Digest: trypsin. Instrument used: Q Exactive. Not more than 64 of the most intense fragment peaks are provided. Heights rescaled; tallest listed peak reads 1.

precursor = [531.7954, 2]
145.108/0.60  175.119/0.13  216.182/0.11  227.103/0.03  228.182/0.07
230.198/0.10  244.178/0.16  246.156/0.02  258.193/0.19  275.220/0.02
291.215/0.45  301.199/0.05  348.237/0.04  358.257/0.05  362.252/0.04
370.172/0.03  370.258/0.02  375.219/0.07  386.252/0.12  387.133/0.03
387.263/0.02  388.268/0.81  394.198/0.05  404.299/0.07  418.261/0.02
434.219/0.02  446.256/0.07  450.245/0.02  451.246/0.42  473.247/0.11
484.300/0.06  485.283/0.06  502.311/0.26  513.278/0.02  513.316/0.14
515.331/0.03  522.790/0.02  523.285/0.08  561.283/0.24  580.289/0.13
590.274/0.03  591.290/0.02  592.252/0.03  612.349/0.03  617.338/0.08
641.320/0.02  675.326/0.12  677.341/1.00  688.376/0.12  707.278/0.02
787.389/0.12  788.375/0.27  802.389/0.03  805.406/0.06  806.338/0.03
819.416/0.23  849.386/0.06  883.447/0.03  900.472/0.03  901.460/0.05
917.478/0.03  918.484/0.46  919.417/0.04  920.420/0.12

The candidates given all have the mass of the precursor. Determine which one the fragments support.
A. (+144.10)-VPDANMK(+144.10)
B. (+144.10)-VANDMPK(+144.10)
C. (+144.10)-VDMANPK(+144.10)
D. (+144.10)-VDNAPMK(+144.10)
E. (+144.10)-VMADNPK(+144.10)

E, i.e. (+144.10)-VMADNPK(+144.10). Matches among the b and y ions: 3 for A, 5 for B, 7 for C, 4 for D and 11 for E.

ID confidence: 99%
Peak assignments: 388.27 -> y_2+ | 145.11 -> tag ion | 291.22 -> y_1+ | 502.31 -> y_3+ | 561.28 -> b_4+ | 819.42 -> y_6+ | 244.18 -> b_1+ | 675.33 -> b_5+ | 688.38 -> y_5+ | 216.18 -> a_1+ | 523.29 -> parent-NH3++ | 617.34 -> y_4+ | 446.26 -> b_3+ | 375.22 -> b_2+ | 485.28 -> y_3-NH3+ | 484.30 -> y_3-H2O+ | 802.39 -> y_6-NH3+ | 522.79 -> parent-H2O++ | 370.26 -> y_2-H2O+ | 418.26 -> a_3+